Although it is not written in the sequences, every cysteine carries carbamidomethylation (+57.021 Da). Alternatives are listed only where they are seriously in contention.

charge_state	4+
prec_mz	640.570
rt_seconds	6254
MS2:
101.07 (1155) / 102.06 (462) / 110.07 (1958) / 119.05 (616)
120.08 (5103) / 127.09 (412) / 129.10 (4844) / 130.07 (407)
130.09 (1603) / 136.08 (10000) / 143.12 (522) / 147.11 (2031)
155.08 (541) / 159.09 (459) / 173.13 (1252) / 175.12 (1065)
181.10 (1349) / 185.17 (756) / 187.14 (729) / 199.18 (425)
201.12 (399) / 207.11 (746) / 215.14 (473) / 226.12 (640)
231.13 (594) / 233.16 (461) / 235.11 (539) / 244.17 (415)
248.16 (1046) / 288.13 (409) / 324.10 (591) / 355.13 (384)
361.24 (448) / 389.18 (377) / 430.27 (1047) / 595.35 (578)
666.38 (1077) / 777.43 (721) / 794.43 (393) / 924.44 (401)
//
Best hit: YCEN(deam)KFNDKHITTLQASFLTK (prob. 40%) or YCENKFN(deam)DKHITTLQASFLTK (prob. 35%) or YCENKFNDKHITTLQ(deam)ASFLTK (prob. 10%)
The peaks do not settle the modification site.
From protein: Ras-related protein Rab-21 (RAB21, Q9UL25); Organism: Homo sapiens; Neutral mass: 2558.251 Da
Ions assigned (best match):
imm Q 101.07
imm E 102.06
imm H 110.07
imm F 120.08
y1-H2O+ 129.10
y1-NH3+ 130.09
imm Y 136.08
y1+ 147.11
internal-IT-CO 187.14
internal-SF-CO 207.11
internal-IT 215.14
internal-SF 235.11
y2+ 248.16
b2+ 324.10
y3+ 361.24
y5+ 595.35
y6+ 666.38

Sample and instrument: Species sampled: Homo sapiens. Sample conditions: strain: HUVEC (primary human umbilical vein endothelial cells); material: endothelial cells; treatment: interleukin 1-beta; extract: cytoplasmic fraction; method: Q Exactive, data-dependent acquisition, label-free. Protease used: trypsin. MS/MS fragmentation: HCD.